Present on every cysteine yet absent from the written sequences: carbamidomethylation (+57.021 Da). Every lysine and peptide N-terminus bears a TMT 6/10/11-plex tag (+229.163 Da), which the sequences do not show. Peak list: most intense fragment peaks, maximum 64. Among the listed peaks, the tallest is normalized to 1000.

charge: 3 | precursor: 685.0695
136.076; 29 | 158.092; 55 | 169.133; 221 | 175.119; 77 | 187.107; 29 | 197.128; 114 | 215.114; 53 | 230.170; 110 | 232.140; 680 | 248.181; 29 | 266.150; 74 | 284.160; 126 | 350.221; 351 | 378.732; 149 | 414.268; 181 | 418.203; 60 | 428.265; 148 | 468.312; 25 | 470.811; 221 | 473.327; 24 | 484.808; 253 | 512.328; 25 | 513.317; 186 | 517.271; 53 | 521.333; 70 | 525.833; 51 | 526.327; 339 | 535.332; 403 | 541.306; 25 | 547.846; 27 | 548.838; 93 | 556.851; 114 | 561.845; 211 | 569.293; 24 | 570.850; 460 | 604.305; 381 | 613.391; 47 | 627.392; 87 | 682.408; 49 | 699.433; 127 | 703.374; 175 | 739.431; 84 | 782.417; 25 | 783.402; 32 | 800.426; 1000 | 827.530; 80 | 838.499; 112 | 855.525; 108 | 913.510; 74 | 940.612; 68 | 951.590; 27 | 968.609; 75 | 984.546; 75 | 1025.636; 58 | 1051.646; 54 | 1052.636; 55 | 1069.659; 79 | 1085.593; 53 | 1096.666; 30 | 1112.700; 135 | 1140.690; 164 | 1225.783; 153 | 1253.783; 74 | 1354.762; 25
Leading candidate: VRVN(+0.98)GVLTALPVSVADGR 0.95
PTMs: deamidation on N4 | Elemental formula: C87[13C]4H158N25[15N]O27 | Monoisotopic mass: 2052.1894 Da | Share of listed intensity explained: 86% | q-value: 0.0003 | Taxon: Homo sapiens | Precursor neutral mass: 2052.187 Da | Residues the ladder does not order: V1-N4, A15-D16
Peak identities: 158.092 is y1-NH3, 169.133 is internal-PV-CO, 175.119 is y1, 187.107 is internal-VS, 197.128 is internal-PV, 215.114 is y2-NH3, 230.170 is whole tag, 232.140 is y2, 266.150 is internal-PVS-H2O, 284.160 is internal-PVS, 350.221 is b4^2, 378.732 is b5^2, 418.203 is y4, 428.265 is b6^2, 468.312 is b2-NH3, 484.808 is b7^2, 517.271 is y5, 526.327 is b8-H2O^2, 535.332 is b8^2, 561.845 is b9-H2O^2, 569.293 is internal-PVSVAD, 570.850 is b9^2, 604.305 is y6, 627.392 is b10^2, 682.408 is b4-NH3, 699.433 is b4, 703.374 is y7, 739.431 is b5-NH3, 782.417 is y8-H2O, 783.402 is y8-NH3, 800.426 is y8, 827.530 is a6, 838.499 is b6-NH3, 855.525 is b6, 913.510 is y9, 940.612 is a7, 951.590 is b7-NH3, 968.609 is b7, 984.546 is y10, 1051.646 is b8-H2O, 1052.636 is b8-NH3, 1069.659 is b8, 1085.593 is y11, 1112.700 is a9, 1140.690 is b9, 1225.783 is a10, 1253.783 is b10, 1354.762 is y14

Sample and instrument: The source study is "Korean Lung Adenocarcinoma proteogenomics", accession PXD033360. The sample originates from Homo sapiens. Experimental condition: material: lung tissue; clinical group: never-smoker lung adenocarcinoma without EGFR or ALK alteration; extract: tryptic peptides, high-pH reversed-phase fraction, global proteome; fraction: 15. Protease for the digest: trypsin. Peptides were fragmented with HCD and the spectra were recorded on Q Exactive.